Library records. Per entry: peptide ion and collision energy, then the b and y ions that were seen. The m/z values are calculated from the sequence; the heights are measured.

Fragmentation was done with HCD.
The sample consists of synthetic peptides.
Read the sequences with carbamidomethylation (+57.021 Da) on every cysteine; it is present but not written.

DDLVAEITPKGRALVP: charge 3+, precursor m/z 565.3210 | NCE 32
```
116.071: 29 y1
215.139: 13 y2
231.061: 42 b2
344.145: 44 b3
419.269: 13 y8++
443.214: 5 b4
469.793: 12 y9++
526.335: 11 y10++
555.361: 5 y5
590.856: 13 y11++
612.383: 5 y6
626.375: 100 y12++
675.909: 59 y13++
732.451: 15 y14++
740.478: 2 y7
789.964: 2 y15++
837.531: 32 y8
938.578: 11 y9
1051.662: 3 y10
```

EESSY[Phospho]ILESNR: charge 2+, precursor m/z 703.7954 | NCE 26
```
175.119: 12 y1
259.092: 24 b2
289.162: 10 y2
346.124: 5 b3
376.194: 72 y3
505.237: 89 y4
574.753: 40 y9++
618.321: 100 y5
676.186: 5 b5
731.405: 72 y6
789.270: 6 b6
902.354: 2 b7
974.434: 37 y7
1031.397: 2 b8
1061.466: 28 y8
1148.498: 54 y9
```

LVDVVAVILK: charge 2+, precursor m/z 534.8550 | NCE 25
```
147.113: 2 y1
213.160: 48 b2
260.197: 2 y2
328.187: 19 b3
373.281: 3 y3
427.255: 8 b4
472.349: 3 y4
478.313: 2 y9++
526.324: 2 b5
543.386: 11 y5
597.361: 5 b6
642.455: 23 y6
741.523: 10 y7
856.550: 100 y8
955.619: 7 y9
```

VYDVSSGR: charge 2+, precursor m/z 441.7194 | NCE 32
```
175.119: 11 y1
232.140: 2 y2
263.139: 7 b2
319.172: 5 y3
378.166: 10 b3
406.204: 31 y4
505.273: 45 y5
620.300: 100 y6
783.363: 36 y7
```

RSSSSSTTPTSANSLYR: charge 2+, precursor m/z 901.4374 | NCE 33
```
175.119: 100 y1
338.182: 10 y2
451.266: 10 y3
505.237: 5 b5
538.298: 5 y4
592.269: 14 b6
652.341: 19 y5
676.308: 33 b14++
693.316: 10 b7
723.378: 10 y6
794.364: 90 b8
810.410: 10 y7
992.464: 24 b10
1008.511: 67 y9
1109.559: 24 y10
1150.533: 19 b12
1210.606: 19 y11
1264.576: 24 b13
1297.638: 14 y12
1351.608: 14 b14
1384.670: 5 y13
1464.693: 19 b15
1627.756: 24 b16
1645.766: 19 y16
```

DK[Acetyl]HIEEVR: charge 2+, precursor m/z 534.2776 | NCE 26
```
175.119: 12 y1
274.187: 45 y2
286.140: 23 b2
391.711: 100 y6++
403.230: 10 y3
423.199: 37 b3
476.764: 61 y7++
532.273: 45 y4
536.283: 17 b4
645.357: 51 y5
665.325: 8 b5
782.416: 67 y6
794.368: 27 b6
893.436: 7 b7
```

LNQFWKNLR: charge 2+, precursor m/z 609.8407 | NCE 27
```
175.119: 15 y1
228.134: 28 b2
288.203: 9 y2
356.193: 36 b3
402.246: 34 y3
432.248: 5 y6++
496.277: 53 y7++
503.261: 14 b4
530.341: 38 y4
553.299: 100 y8++
689.341: 8 b5
716.420: 70 y5
817.436: 2 b6
863.489: 67 y6
931.478: 3 b7
991.547: 36 y7
1044.562: 4 b8
1105.590: 4 y8
```

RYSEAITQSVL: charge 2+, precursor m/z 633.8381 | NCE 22
```
132.102: 8 y1
231.170: 22 y2
318.202: 11 y3
360.687: 3 b6++
411.211: 16 b7++
446.261: 8 y4
475.241: 16 b8++
518.757: 89 b9++
536.246: 5 b4
547.309: 22 y5
568.291: 22 b10++
607.283: 14 b5
720.367: 100 b6
821.415: 35 b7
949.474: 38 b8
1036.506: 59 b9
1135.574: 16 b10
```

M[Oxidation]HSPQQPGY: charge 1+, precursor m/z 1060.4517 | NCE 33
```
239.103: 23 y2
285.102: 94 b2
336.155: 46 y3
372.134: 86 b3
464.214: 22 y4
597.245: 29 b5
689.325: 100 y6
725.304: 65 b6
776.357: 29 y7
913.416: 14 y8
```

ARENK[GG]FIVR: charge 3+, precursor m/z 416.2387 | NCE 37
```
175.119: 58 y1
228.146: 8 b2
274.187: 54 y2
357.188: 11 b3
387.271: 100 y3
471.231: 25 b4
534.340: 84 y4
713.369: 4 b5
776.478: 3 y5
860.437: 2 b6
```

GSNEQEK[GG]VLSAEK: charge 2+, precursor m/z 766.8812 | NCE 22
```
147.113: 28 y1
276.155: 34 y2
347.193: 29 y3
434.225: 100 y4
516.205: 20 b5
547.309: 81 y5
645.247: 27 b6
646.377: 37 y6
694.854: 58 y11++
738.370: 89 y12++
887.385: 29 b7
888.515: 33 y7
986.454: 36 b8
1017.557: 71 y8
1099.538: 73 b9
1145.616: 56 y9
1257.607: 23 b11
```